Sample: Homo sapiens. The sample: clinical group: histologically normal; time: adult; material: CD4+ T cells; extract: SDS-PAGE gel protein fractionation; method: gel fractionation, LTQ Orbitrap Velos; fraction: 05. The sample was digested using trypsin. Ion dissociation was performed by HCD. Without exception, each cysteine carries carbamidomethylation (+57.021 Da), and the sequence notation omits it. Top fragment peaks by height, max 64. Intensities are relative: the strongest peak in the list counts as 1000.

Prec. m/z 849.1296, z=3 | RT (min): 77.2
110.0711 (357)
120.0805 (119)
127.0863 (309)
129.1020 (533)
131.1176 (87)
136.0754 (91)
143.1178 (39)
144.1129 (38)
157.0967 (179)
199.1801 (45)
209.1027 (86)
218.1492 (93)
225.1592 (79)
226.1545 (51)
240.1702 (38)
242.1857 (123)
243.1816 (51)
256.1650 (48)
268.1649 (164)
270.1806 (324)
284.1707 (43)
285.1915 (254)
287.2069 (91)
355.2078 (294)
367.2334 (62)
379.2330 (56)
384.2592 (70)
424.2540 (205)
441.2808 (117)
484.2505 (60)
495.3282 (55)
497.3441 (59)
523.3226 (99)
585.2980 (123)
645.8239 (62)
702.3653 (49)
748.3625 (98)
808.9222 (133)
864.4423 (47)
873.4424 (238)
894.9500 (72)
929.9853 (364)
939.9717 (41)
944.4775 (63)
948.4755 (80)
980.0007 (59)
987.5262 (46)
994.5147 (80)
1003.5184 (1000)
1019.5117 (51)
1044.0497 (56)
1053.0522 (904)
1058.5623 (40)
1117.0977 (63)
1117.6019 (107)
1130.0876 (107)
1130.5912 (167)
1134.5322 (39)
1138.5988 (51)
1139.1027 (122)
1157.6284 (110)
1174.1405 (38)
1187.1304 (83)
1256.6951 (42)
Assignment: GVLK(carb)VFLENVIRDAVTYTEHAK (very high, 98%)
Error: -1.2 ppm | Matched intensity: 76% | From protein: Histone H4 (H4C1, P62805) | Residues: 57-78 | Order not shown by the fragments: G1-V2, N9-V10, V15-T16, A21-K22
Peak assignments: 110.07: Imm-H | 120.08: Imm-F | 129.10: a2 | 136.08: Imm-Y | 157.10: b2 | 209.10: int. HA | 218.15: y2 | 242.19: a3 | 270.18: b3 | 285.19: int. LK(carb) | 355.21: y3 | 384.26: int. VLK(carb) | 424.25: b4-NH3 | 441.28: b4 | 484.25: y4 | 523.32: b5-NH3 | 585.30: y5 | 645.82: y11 2+ | 702.37: y12 2+ | 748.36: y6 | 808.92: y14 2+ | 864.44: y15-H2O 2+ | 873.44: y15 2+ | 929.99: y16 2+ | 948.48: y8 | 994.51: y17-H2O 2+ | 1003.52: y17 2+ | 1019.51: y9 | 1044.05: y18-H2O 2+ | 1053.05: y18 2+ | 1130.09: y19-NH3 2+ | 1130.59: y19-NH3 2+ iso1 | 1134.53: y10 | 1138.60: y19 2+ | 1139.10: y19 2+ iso1